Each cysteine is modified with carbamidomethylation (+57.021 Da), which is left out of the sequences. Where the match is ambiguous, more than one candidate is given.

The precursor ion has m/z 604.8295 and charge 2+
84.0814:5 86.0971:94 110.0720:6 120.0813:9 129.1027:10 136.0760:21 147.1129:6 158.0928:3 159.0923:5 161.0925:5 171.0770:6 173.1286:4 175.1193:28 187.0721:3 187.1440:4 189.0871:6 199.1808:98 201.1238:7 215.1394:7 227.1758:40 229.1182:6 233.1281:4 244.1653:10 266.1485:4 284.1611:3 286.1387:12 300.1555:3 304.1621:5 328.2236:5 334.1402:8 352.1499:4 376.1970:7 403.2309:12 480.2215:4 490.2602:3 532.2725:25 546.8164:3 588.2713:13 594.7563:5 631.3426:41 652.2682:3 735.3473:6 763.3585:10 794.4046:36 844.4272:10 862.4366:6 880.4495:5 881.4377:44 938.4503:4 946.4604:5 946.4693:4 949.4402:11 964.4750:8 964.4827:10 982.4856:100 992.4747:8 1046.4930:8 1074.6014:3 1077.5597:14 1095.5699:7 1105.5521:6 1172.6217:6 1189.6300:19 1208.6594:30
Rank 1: LLTSYVEVER
Chance of being right: 99%
Chemical formula: C54H89N13O18 | Explained intensity: 73% | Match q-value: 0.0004 | Source protein: Biotin carboxylase (SMACR_09567, A0A8S8ZG96) | Residues: 923-932 | Protein's organism: Sordaria macrospora | Neutral mass: 1207.644 Da | Specificity: one end was not made by the enzyme | Residues the ladder does not order: none
Matched peaks:
- 86.0971: L/I immonium
- 136.0760: Y immonium
- 158.0928: y1-NH3+
- 161.0925: int. TS-CO
- 171.0770: int. TS-H2O
- 175.1193: y1+
- 187.1440: int. LT-CO
- 189.0871: int. TS
- 199.1808: a2+
- 201.1238: int. VE-CO
- 215.1394: int. LT
- 227.1758: b2+
- 229.1182: int. VE
- 304.1621: y2+
- 328.2236: b3+
- 334.1402: int. TSY-H2O
- 352.1499: int. TSY
- 403.2309: y3+
- 532.2725: y4+
- 631.3426: y5+
- 794.4046: y6+
- 881.4377: y7+
- 964.4750: y8-H2O+
- 982.4856: y8+
- 1077.5597: y9-H2O+
- 1095.5699: y9+
- 1208.6594: p+

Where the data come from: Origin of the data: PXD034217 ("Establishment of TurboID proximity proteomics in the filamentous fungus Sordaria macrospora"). The sample was taken from Sordaria macrospora. Sample conditions: material: mycelium; medium: Sordaria Westergaard's medium with 50 nM biotin and 40 mg/L arginine; time: 4 days growth; treatment: biotin boost 10 µM, 30 min; extract: biotin affinity purification (Strep-Tactin). enzyme=trypsin. Instrument of acquisition: Q Exactive HF. These are deconvoluted peaks, so an ion of higher charge, the precursor included, can appear at its 1+ m/z.